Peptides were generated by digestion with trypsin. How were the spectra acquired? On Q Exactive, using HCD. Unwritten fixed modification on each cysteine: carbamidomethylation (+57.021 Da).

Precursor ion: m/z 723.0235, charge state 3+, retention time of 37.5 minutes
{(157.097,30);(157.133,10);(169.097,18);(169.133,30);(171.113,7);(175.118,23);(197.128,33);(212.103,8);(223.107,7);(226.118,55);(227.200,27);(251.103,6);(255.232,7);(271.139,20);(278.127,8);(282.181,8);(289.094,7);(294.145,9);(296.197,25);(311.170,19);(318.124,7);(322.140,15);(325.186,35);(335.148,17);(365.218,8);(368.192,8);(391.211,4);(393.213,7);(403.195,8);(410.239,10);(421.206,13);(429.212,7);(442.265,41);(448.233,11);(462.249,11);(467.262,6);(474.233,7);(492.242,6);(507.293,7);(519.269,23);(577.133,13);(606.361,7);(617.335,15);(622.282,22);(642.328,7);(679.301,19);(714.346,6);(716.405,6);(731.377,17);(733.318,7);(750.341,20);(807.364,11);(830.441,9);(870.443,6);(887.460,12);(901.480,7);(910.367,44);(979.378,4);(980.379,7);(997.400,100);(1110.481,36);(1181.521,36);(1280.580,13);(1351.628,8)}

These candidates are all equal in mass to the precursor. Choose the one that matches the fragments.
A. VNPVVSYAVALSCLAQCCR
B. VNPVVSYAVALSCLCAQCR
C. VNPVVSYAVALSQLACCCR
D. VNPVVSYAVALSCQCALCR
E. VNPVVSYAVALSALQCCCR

D, namely VNPVVSYAVALSCQCALCR. b and y ion matches: 6 for A, 6 for B, 5 for C, 9 for D and 5 for E.

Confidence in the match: very likely
What each peak is: 175.118 y1+, 294.145 b3-NH3+, 311.170 b3+, 318.124 y2-NH3+, 335.148 y2+, 393.213 b4-NH3+, 410.239 b4+, 448.233 y3+, 519.269 y4+, 679.301 y5+, 807.364 y6+, 830.441 b8+